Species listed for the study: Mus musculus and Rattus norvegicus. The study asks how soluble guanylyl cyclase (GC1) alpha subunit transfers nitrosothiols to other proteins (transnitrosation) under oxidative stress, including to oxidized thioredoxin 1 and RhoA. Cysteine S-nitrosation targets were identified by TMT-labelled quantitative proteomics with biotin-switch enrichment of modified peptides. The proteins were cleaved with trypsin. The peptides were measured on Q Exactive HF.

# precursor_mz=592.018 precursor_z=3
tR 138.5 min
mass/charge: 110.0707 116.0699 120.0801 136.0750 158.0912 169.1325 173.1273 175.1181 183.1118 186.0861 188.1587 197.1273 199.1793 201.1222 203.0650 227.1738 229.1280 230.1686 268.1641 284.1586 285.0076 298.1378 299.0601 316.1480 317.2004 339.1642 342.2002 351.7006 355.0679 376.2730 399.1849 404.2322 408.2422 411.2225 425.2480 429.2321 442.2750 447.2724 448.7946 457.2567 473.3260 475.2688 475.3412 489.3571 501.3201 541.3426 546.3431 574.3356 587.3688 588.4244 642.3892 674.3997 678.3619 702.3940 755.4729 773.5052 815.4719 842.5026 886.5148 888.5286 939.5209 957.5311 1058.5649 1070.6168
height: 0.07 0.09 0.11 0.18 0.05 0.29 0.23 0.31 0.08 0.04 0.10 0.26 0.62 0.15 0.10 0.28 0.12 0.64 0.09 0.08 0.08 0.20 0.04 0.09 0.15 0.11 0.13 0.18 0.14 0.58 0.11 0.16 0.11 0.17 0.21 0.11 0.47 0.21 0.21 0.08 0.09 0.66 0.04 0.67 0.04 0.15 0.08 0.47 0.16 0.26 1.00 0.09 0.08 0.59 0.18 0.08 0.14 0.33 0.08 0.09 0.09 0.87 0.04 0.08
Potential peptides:
* [TMT6plex]-SSAVQLADGQVLK[TMT6plex]: 99%
Modified residues: a TMT 6/10/11-plex tag on the N-terminus and a TMT 6/10/11-plex tag on K13 | Chemical formula: C72[13C]8H138N18[15N]2O24 | Calculated monoisotopic mass: 1773.0402 Da
Ion assignments:
* 230.1686 = tag ion
* 317.2004 = b1
* 376.2730 = y1
* 404.2322 = b2
* 447.2724 = a3
* 457.2567 = b3-H2O
* 475.2688 = b3
* 489.3571 = y2
* 546.3431 = a4
* 574.3356 = b4
* 588.4244 = y3
* 674.3997 = a5
* 702.3940 = b5
* 773.5052 = y5
* 815.4719 = b6
* 886.5148 = b7
* 888.5286 = y6
* 1058.5649 = b9